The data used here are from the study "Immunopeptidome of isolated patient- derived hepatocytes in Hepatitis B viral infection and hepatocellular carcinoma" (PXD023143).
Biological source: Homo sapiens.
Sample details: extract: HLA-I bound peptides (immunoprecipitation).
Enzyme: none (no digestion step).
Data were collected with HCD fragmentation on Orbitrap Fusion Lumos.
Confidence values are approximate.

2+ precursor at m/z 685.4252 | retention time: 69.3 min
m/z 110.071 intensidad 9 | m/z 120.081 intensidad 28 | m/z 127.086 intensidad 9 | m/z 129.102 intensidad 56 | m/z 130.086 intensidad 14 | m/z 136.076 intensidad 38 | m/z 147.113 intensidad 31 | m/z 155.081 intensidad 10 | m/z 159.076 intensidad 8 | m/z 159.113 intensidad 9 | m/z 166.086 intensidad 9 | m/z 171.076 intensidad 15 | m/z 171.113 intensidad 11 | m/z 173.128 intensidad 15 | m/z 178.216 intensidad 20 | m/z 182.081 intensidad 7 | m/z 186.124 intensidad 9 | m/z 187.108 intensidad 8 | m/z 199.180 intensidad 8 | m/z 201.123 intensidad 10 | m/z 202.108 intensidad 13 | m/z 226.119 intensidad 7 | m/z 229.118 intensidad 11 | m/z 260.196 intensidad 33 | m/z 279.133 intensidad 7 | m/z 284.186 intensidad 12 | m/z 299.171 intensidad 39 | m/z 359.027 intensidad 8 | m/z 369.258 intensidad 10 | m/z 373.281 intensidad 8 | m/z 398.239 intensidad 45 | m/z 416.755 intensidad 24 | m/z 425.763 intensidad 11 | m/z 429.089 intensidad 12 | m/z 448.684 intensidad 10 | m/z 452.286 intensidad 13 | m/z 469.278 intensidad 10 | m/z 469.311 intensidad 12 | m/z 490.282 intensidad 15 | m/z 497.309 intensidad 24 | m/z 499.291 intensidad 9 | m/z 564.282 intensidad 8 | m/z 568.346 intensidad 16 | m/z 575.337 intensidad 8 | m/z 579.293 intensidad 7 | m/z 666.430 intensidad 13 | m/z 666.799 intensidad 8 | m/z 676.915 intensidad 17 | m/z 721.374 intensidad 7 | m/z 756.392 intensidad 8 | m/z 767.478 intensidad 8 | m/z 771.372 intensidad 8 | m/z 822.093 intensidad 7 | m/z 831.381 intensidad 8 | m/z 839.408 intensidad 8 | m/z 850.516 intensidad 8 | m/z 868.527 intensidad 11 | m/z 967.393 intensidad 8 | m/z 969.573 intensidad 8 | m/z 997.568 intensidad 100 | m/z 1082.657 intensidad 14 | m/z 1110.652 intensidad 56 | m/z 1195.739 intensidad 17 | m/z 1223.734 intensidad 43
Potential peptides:
1) RVLPSITTEILK	almost certain, 99%
Calculated mass: 1368.8341 Da | Error: +1.3 ppm | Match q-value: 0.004 | From protein: Prohibitin 1 (PHB1, P35232) | Species: Homo sapiens | Precursor neutral mass: 1368.836 Da | Order taken from the database: R1-L3, P4-I6
Assignments:
129.102: y1-18
130.086: y1-17
147.113: y1
260.196: y2
369.258: b3
373.281: y3
425.763: b8-18(2+)
490.282: b9-18(2+)
499.291: b9(2+)
666.430: b6
676.915: parent-17(2+)
767.478: b7
850.516: b8-18
868.527: b8
969.573: a9
997.568: b9
1082.657: a10
1110.652: b10
1195.739: y11-18
1223.734: b11